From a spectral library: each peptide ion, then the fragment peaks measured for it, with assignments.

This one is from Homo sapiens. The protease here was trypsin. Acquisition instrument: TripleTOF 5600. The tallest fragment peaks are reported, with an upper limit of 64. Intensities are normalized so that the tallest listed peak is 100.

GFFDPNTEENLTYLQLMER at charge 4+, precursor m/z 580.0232
86.096	65	immonium L/I
101.070	17	immonium Q
102.052	27	?
120.080	83	immonium F
136.073	52	immonium Y
175.114	27	?
177.094	28	?
177.104	28	a2
199.151	14	?
205.101	17	b2
216.103	15	?
217.100	17	?
237.127	20	?
242.151	20	internal LQ
244.086	17	?
265.114	31	?
267.148	14	?
269.123	24	?
295.141	15	?
304.158	14	y2
307.144	17	?
311.169	20	?
339.157	14	?
360.199	15	?
404.196	14	?
405.185	18	?
414.202	14	?
424.185	14	?
435.180	17	?
435.204	41	y3
441.195	14	?
467.176	14	?
477.233	18	?
491.197	14	?
548.269	38	?
548.296	87	y4
554.242	14	?
571.247	24	?
575.251	20	?
630.378	14	?
640.259	14	?
643.336	15	?
659.312	34	y5-NH3
676.310	17	?
676.343	100	y5
676.373	17	?
678.349	15	?
680.287	15	?
753.420	17	?
789.406	20	?
789.432	45	y6
807.310	14	?
846.383	14	?
851.460	14	?
856.491	17	?
908.389	29	b8
952.479	72	y7
952.520	47	?
979.407	14	?
1025.457	14	?
1053.519	53	y8
1054.587	31	?
1348.590	14	b12-NH3
Reliability: secure